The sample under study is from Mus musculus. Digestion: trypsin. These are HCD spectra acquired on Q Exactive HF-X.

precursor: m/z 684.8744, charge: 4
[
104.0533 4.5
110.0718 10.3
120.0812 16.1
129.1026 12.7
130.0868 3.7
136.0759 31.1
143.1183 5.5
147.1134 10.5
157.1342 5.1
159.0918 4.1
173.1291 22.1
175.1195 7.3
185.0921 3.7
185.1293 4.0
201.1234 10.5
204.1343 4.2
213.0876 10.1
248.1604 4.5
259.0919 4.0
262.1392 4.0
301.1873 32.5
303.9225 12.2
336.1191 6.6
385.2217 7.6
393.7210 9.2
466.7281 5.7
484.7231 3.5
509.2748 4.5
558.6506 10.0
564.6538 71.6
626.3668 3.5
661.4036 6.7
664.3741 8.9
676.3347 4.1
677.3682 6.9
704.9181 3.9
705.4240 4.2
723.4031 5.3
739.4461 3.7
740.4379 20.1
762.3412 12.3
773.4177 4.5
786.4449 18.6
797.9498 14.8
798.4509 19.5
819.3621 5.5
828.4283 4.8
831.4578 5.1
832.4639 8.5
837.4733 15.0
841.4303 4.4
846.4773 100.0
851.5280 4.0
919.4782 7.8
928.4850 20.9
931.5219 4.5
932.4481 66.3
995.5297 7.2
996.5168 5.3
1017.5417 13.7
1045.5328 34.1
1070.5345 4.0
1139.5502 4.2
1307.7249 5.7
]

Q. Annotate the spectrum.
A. 147.1134 y1 +K, 248.1604 y2 +T, 385.2217 y3 +H, 626.3668 y5 +QI, 739.4461 y6 +L, 704.9181 y12++, 740.4379 y13++ +A, 797.9498 y14++ +D, 846.4773 y15++ +P, 564.6538 y15+++, 931.5219 y17++ +GI, 762.3412 b6, 932.4481 b8 +IG, 466.7281 b8++, 1045.5328 b9 +I, 129.1026 y1-H2O, 130.0868 y1-NH3, 837.4733 y15-H2O++, 1017.5417 a9, 185.0921 internal PD-CO, 213.0876 internal PD, 110.0718 immonium H, 120.0812 immonium F, 705.4240 y12++ isotope, 798.4509 y14++ isotope

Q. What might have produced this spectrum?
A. FDREVDIGIPDATGRLEILQIHTK 99%